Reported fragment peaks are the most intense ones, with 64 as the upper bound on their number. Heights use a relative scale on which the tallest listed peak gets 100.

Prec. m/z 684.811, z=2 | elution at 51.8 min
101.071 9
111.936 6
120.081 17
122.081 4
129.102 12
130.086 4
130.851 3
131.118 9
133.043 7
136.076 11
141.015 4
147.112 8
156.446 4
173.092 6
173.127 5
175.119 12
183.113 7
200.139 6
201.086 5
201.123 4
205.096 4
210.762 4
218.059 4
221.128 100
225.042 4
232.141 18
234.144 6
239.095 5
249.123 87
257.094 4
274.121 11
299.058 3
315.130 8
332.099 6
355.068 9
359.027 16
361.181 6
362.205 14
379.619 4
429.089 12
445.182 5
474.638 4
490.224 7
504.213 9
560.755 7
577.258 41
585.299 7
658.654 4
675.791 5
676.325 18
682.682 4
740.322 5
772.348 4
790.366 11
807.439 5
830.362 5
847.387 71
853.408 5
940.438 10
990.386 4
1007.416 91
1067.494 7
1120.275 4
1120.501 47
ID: TFLC[Carbamidomethyl]GNVSEEGR
Match confidence: 90%
Elemental formula: C56H89N17O21S
Theoretical neutral mass: 1367.6140 Da
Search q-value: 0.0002
Order not shown by the fragments: T1-F2
Assignments: 120.08: immonium F | 133.04: immonium C(cam) | 175.12: y1 | 218.06: int. C[Carbamidomethyl]G | 221.13: a2 | 232.14: y2 | 249.12: b2 | 274.12: int. LC[Carbamidomethyl] | 332.10: int. C[Carbamidomethyl]GN | 361.18: y3 | 362.21: b3 | 445.18: int. LC[Carbamidomethyl]GN | 490.22: y4 | 504.21: y9^2+ | 560.76: y10^2+ | 577.26: y5 | 676.33: y6 | 772.35: y7-H2O | 790.37: y7 | 830.36: y8-NH3 | 847.39: y8 | 990.39: y9-NH3 | 1007.42: y9 | 1120.50: y10

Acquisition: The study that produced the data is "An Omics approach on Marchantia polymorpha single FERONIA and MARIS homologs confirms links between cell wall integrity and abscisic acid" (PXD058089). The biological source of the sample is Marchantia polymorpha. Sample details: run type: fraction series; material: thallus with rhizoids; pooled conditions: Tak-1, Tak-2, Mpfer-1, Mpmri-1; extract: strong cation exchange fractionation; fraction: SCX fraction 6. The protease used was trypsin. Mass spectrometer: Q Exactive Plus. Fragmentation method: HCD.